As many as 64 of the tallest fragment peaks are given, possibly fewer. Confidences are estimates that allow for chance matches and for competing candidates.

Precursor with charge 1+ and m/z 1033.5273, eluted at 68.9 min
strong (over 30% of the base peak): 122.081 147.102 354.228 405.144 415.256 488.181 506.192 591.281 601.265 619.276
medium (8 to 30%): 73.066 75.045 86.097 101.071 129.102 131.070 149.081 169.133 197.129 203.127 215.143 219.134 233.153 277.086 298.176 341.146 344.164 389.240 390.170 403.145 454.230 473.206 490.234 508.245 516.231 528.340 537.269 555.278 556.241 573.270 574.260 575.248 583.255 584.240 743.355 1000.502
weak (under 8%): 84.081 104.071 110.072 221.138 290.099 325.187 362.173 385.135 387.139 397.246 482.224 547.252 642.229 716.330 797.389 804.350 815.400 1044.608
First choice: M[Oxidation]EQTLPVTV (99%)
Modifications: oxidation on M1
Molecular formula: C44H76N10O16S
Theoretical neutral mass: 1032.5161 Da
Mass error: +3.8 ppm
Bonds covered: 6 of 8
Source protein: 116 kDa U5 small nuclear ribonucleoprotein component (EFTUD2, Q15029)
Species: Homo sapiens
Measured neutral mass: 1032.520 Da
Peak labels:
- y2, 219.134
- y4, 415.256
- y5, 528.340
- b2, 277.086
- b3, 405.144
- b4, 506.192
- b5, 619.276
- b6, 716.330
- b7, 815.400
- y4-H2O, 397.246
- b3-CH4SO, 341.146
- b4-H2O, 488.181
- b5-CH4SO, 555.278
- b5-H2O, 601.265
- b7-H2O, 797.389
- a5, 591.281
- PV-CO internal, 169.133
- PV internal, 197.129
- PVT internal, 298.176
- immonium L/I, 86.097
- immonium Q, 101.071

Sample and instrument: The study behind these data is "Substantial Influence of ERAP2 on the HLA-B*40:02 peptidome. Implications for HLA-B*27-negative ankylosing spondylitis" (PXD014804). In terms of species, the sample is from Homo sapiens. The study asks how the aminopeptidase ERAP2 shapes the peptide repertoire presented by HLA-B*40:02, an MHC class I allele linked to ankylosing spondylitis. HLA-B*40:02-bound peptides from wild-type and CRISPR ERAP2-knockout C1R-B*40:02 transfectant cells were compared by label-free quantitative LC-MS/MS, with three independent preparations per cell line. Recorded for this sample: strain: HMy2.C1R transfected with HLA-B*40:02; material: B lymphoblastoid cells; extract: HLA class I-bound peptides (W6/32 immunoaffinity, acid elution). Keep in mind that nobody digested this sample with a protease before measuring it. Mass spectrometer Q Exactive, fragmentation HCD.